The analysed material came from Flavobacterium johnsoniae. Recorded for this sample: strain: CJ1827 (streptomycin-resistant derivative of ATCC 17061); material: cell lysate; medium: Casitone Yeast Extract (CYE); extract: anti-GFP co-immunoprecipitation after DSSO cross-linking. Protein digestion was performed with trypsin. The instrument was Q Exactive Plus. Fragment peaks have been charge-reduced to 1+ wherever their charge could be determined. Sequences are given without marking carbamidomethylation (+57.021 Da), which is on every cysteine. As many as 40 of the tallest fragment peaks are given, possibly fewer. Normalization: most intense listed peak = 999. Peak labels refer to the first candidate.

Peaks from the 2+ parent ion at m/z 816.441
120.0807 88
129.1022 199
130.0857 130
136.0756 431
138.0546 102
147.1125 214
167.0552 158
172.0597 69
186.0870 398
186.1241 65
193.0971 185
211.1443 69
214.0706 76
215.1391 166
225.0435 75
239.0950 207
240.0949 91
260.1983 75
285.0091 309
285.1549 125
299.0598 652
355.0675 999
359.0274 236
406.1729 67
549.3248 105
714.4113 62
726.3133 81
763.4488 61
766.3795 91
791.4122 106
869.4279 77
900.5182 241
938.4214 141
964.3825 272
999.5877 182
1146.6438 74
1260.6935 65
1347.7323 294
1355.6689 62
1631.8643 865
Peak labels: {"y1": 147.1125, "y2": 260.1983, "y5": 549.3248, "y7": 763.4488, "y8": 900.5182, "y9": 999.5877, "y10": 1146.6438, "y11": 1260.6935, "y12": 1347.7323, "b2": 186.0870, "b3": 285.1549, "b8": 869.4279, "y1-18": 129.1022, "y1-17": 130.0857, "b13-17": 1355.6689, "immonium F": 120.0807}
Top hit: ANVSNFVHTISTTIK (prob. 99%)
Elemental formula: C72H118N20O23 | Matched intensity: 30% | Measured neutral mass: 1630.867 Da | Stretches of unproven order: A1-N2, T9-I10, S11-T13